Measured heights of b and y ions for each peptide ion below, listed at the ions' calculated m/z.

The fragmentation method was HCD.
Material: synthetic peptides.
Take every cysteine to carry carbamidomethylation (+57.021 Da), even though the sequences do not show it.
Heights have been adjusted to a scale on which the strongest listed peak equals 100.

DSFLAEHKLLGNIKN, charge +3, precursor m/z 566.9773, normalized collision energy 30
133.06 57 y1
203.07 29 b2
261.16 30 y2
329.70 2 y6^2+
350.13 29 b3
374.24 4 y3
450.29 5 y8^2+
463.22 8 b4
488.28 3 y4
518.82 21 y9^2+
521.27 8 b9^2+
534.26 5 b5
545.30 30 y5
577.81 5 b10^2+
583.34 15 y10^2+
606.32 1 b11^2+
618.86 100 y11^2+
658.39 22 y6
663.35 7 b12^2+
675.40 84 y12^2+
719.89 5 b13^2+
748.93 51 y13^2+
771.47 11 y7
783.94 10 b14^2+
792.45 5 y14^2+
800.36 2 b7
899.57 5 y8
928.45 5 b8
1036.63 3 y9
1041.54 2 b9
1236.71 4 y11

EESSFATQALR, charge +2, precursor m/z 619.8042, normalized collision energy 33
175.12 15 y1
259.09 20 b2
288.20 9 y2
346.12 3 b3
359.24 16 y3
403.73 2 y7^2+
433.16 2 b4
487.30 21 y4
588.35 64 y5
659.38 100 y6
806.45 49 y7
893.48 29 y8
980.52 61 y9
1109.56 1 y10

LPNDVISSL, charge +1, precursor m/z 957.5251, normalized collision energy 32
211.14 8 b2
219.13 3 y2
306.17 2 y3
325.19 7 b3
419.25 2 y4
440.21 68 b4
539.28 100 b5
652.37 24 b6
739.40 7 b7
826.43 4 b8
844.44 8 y8

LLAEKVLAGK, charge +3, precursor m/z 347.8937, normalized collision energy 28
147.11 21 y1
204.13 51 y2
227.18 19 b2
275.17 57 y3
298.21 3 b3
308.21 25 y6^2+
372.73 13 y7^2+
388.26 65 y4
408.25 100 y8^2+
427.26 2 b4
464.79 40 y9^2+
487.32 64 y5
615.42 62 y6
654.42 5 b6
744.46 29 y7
815.50 19 y8

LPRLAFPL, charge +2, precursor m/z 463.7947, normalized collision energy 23
132.10 2 y1
229.15 76 y2
349.72 3 b6^2+
376.22 5 y3
398.25 15 b7^2+
407.25 3 y7^2+
551.37 8 b5
698.43 100 b6
716.45 1 y6
813.50 5 y7